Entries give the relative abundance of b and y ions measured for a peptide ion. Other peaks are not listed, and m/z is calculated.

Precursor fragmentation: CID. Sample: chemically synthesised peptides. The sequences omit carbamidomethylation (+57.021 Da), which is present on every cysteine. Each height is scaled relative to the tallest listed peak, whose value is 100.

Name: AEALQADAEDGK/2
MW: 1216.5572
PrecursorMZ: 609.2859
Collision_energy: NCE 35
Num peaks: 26
201.087 24 b2
204.134 5 y2
272.124 43 b3
317.638 1 y6^2
319.161 11 y3
353.156 1 y7^2
385.208 32 b4
417.185 6 y8^2
448.204 11 y4
473.727 5 y9^2
509.246 25 y10^2
513.267 31 b5
519.241 17 y5
573.767 3 y11^2
584.304 21 b6
634.268 48 y6
699.331 10 b7
705.305 96 y7
770.368 8 b8
833.364 100 y8
899.411 12 b9
946.448 31 y9
1014.437 11 b10
1017.485 51 y10
1071.459 2 b11
1146.527 1 y11

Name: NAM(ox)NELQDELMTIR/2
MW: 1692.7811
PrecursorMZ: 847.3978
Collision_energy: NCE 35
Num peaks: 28
288.203 13 y2
333.123 9 b3
389.251 60 y3
439.226 1 y7^2
447.166 5 b4
503.255 3 y8^2
520.291 82 y4
576.208 33 b5
624.319 2 y10^2
633.375 41 y5
681.340 8 y11^2
689.292 28 b6
754.858 73 y12^2
762.418 39 y6
790.376 27 y13^2
817.351 35 b7
877.445 73 y7
932.378 16 b8
1005.503 88 y8
1061.420 16 b9
1118.587 100 y9
1174.505 47 b10
1247.630 26 y10
1305.545 44 b11
1361.673 46 y11
1406.593 13 b12
1508.708 4 y12
1519.677 21 b13

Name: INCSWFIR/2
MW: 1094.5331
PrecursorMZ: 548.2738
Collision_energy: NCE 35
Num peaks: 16
175.119 13 y1
228.134 18 b2
288.203 18 y2
311.179 1 y4^2
388.165 15 b3
434.710 20 y6^2
435.271 90 y3
475.197 9 b4
491.732 36 y7^2
621.351 41 y4
661.276 26 b5
708.383 44 y5
808.345 6 b6
868.413 100 y6
921.429 16 b7
982.456 17 y7

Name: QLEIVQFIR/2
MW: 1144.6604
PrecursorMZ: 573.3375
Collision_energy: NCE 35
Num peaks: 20
175.119 8 y1
242.150 10 b2
282.169 1 y4^2
288.203 17 y2
331.703 1 y5^2
371.193 9 b3
388.245 2 y6^2
435.271 46 y3
452.766 3 y7^2
484.277 9 b4
509.308 1 y8^2
563.330 68 y4
583.345 4 b5
662.398 100 y5
711.404 4 b6
775.482 26 y6
858.472 3 b7
904.525 34 y7
971.556 6 b8
1017.609 1 y8

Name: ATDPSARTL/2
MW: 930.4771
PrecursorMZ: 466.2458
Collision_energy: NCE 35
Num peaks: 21
132.102 1 y1
173.092 12 b2
233.150 3 y2
274.164 1 y5^2
288.119 21 b3
322.690 38 y6^2
350.175 1 b7^2
380.203 65 y7^2
385.172 3 b4
389.251 5 y3
400.698 9 b8^2
430.727 5 y8^2
460.288 4 y4
472.204 1 b5
543.241 3 b6
547.320 8 y5
644.373 100 y6
699.342 4 b7
759.400 48 y7
800.390 3 b8
860.447 1 y8

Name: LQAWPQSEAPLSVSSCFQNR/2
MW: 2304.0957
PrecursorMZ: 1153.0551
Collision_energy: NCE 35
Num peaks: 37
417.220 2 y3
499.266 8 b4
564.289 4 y4
596.319 1 b5
599.288 1 y10^2
647.814 1 y11^2
683.333 1 y12^2
724.320 7 y5
724.378 7 b6
747.854 1 y13^2
811.352 16 y6
811.410 16 b7
855.399 1 y15^2
898.384 54 y7
903.926 100 y16^2
940.452 9 b8
996.965 61 y17^2
1011.489 26 b9
1032.484 16 y18^2
1084.484 25 y9
1096.513 1 y19^2
1108.542 3 b10
1197.568 2 y10
1221.626 11 b11
1294.621 92 y11
1308.658 5 b12
1365.658 39 y12
1407.727 15 b13
1494.701 13 y13
1494.759 13 b14
1581.733 15 y14
1581.791 15 b15
1709.791 3 y15
1741.821 2 b16
1806.844 70 y16
1888.890 2 b17
1992.923 1 y17

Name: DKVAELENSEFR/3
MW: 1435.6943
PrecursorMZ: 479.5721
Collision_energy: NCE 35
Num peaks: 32
172.102 1 b3^2
175.119 3 y1
226.119 12 y3^2
244.129 13 b2
269.635 4 y4^2
272.142 1 b5^2
322.187 23 y2
326.656 34 y5^2
328.684 16 b6^2
343.198 6 b3
391.177 12 y6^2
393.206 100 b7^2
414.235 23 b4
447.719 23 y7^2
450.227 23 b8^2
451.230 28 y3
493.743 20 b9^2
512.241 18 y8^2
538.262 32 y4
543.277 39 b5
547.759 4 y9^2
558.264 19 b10^2
597.293 30 y10^2
631.799 3 b11^2
652.305 61 y5
656.361 35 b6
661.341 1 y11^2
781.348 8 y6
785.404 31 b7
894.432 1 y7
899.447 4 b8
986.479 1 b9